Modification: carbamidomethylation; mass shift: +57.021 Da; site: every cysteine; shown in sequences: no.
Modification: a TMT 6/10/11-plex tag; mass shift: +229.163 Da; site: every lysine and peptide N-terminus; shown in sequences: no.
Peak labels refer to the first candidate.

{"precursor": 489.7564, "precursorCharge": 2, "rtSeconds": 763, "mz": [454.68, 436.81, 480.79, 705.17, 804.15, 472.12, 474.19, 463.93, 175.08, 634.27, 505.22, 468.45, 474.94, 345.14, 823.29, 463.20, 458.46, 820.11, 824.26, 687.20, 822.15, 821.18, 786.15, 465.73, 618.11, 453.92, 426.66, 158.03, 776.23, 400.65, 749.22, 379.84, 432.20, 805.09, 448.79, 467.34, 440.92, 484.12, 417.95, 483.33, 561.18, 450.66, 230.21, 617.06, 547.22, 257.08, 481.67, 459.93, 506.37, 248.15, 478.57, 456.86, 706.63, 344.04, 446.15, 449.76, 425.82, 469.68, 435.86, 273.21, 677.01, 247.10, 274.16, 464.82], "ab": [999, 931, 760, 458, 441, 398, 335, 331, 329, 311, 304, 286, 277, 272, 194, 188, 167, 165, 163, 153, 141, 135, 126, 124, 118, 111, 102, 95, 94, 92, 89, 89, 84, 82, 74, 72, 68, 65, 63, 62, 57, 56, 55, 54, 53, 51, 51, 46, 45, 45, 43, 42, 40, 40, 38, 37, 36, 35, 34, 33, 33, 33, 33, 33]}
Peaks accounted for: y1 (175.08) | y2 (274.16) | y5 (505.22) | y6 (634.27) | b1 (345.14) | b2 (474.19) | b3 (561.18) | b4 (618.11) | b5 (705.17) | y1-NH3 (158.03) | y2-NH3 (257.08) | b5-H2O (687.20) | a2 (446.15) | prec-H2O++ (480.79) | y5 isotope (506.37)
Leading candidate: DESGSVR (confidence 0.99)
PTMs: only the fixed ones
Chemical formula: C36[13C]4H68N11[15N]O16
Monoisotopic mass: 977.4981 Da
Precursor error: +0.2 ppm
Protein match: Serine/threonine-protein phosphatase 4 regulatory subunit 4 (Ppp4r4, Q8C0Y0)
Location: 264-270
Neutral mass: 977.498 Da
Order taken from the database: none

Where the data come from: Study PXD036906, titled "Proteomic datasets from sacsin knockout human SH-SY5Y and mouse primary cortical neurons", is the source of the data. The sample is from Mus musculus. Cleaved with trypsin. Fragmented by CID. Fragment tolerance: 0.5 m/z.